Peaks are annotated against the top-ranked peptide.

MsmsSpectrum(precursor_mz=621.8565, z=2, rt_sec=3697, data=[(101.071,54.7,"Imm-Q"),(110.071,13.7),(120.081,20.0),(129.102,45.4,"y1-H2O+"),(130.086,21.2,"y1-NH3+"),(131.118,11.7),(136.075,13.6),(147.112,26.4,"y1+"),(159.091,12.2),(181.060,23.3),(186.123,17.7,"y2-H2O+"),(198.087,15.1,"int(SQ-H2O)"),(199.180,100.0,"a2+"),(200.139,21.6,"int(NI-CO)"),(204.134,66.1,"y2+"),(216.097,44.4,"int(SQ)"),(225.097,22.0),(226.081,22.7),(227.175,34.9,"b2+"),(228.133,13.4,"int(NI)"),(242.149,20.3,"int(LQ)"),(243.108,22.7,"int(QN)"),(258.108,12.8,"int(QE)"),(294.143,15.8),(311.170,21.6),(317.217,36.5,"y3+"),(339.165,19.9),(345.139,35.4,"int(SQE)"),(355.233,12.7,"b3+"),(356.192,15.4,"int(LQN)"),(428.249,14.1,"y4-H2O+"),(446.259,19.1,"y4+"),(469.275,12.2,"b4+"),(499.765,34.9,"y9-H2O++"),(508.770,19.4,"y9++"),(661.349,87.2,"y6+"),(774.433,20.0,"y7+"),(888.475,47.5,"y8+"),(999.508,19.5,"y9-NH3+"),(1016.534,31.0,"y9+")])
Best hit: LLQNISQELGK
Confidence: near certain
Chemical formula: C54H95N15O18 | Calculated monoisotopic mass: 1241.6980 Da | Precursor mass error: +0.4 ppm | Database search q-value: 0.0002 | Measured neutral mass: 1241.698 Da | Order not fixed by the main ion series: S6-Q7

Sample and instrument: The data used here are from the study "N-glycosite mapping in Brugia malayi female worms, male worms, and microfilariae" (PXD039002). The sample was sourced from Brugia malayi. Recorded for this sample: material: microfilariae; time: microfilariae; treatment: PNGase F deglycosylation in 18O water; extract: total tryptic peptides (no enrichment). Cleaved with trypsin. For these measurements the instrument was Q Exactive and fragmentation was done by HCD.